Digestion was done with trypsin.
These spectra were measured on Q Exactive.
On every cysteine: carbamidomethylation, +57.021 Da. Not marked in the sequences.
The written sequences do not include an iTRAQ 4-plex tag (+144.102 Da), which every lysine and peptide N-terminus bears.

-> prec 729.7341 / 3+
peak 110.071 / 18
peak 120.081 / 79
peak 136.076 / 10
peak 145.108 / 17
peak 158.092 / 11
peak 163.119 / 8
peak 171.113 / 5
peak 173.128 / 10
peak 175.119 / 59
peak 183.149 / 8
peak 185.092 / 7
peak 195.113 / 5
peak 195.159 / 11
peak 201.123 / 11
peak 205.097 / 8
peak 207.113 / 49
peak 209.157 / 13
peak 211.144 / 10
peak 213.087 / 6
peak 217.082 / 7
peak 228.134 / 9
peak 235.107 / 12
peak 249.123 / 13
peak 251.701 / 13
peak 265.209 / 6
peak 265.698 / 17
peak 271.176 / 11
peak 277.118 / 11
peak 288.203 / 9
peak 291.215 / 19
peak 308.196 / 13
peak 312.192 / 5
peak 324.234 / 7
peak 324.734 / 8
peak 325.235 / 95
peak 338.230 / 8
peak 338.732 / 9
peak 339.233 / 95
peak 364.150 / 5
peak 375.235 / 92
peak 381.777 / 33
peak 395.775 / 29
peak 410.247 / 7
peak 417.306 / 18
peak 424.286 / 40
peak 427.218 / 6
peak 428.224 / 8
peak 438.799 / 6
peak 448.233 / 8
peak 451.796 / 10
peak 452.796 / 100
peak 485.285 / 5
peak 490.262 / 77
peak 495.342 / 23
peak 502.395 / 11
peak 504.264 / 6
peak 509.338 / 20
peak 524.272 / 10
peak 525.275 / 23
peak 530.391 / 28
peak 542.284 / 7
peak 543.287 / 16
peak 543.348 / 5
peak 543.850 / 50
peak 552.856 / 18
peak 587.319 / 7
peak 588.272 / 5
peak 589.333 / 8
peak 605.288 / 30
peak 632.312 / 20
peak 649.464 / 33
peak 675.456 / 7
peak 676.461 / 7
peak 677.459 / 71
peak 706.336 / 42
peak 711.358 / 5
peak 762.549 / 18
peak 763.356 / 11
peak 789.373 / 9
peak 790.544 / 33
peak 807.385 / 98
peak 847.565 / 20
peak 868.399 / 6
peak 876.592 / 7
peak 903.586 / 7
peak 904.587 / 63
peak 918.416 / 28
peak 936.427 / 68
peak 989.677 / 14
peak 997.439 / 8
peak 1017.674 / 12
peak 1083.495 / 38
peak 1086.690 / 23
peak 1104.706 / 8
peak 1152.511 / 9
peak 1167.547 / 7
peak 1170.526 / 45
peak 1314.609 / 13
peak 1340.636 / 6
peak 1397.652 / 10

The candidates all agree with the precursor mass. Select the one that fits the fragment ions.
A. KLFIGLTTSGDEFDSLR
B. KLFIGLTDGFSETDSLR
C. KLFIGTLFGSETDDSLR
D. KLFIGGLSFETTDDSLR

KLFIGGLSFETTDDSLR, listed as D.

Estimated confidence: near certain
Annotated peaks:
175.119  y1
288.203  y2
375.235  y3
490.262  y4
605.288  y5
706.336  y6
807.385  y7
936.427  y8
1083.495  y9
1170.526  y10
1340.636  y12
1397.652  y13
417.306  b1
209.157  b1^2+
530.391  b2
265.698  b2^2+
677.459  b3
339.233  b3^2+
790.544  b4
395.775  b4^2+
847.565  b5
424.286  b5^2+
904.587  b6
452.796  b6^2+
1017.674  b7
509.338  b7^2+
1104.706  b8
552.856  b8^2+
158.092  y1-NH3
271.176  y2-NH3
789.373  y7-H2O
918.416  y8-H2O
1152.511  y10-H2O
1086.690  b8-H2O
543.850  b8-H2O^2+
502.395  a2
649.464  a3
762.549  a4
876.592  a6
989.677  a7
171.113  int. IG
173.128  int. LS-CO
201.123  int. LS
207.113  int. SF-CO
217.082  int. TD
228.134  int. IGG
235.107  int. SF
249.123  int. FE-CO
277.118  int. FE
364.150  int. SFE
120.081  imm F
145.108  intact tag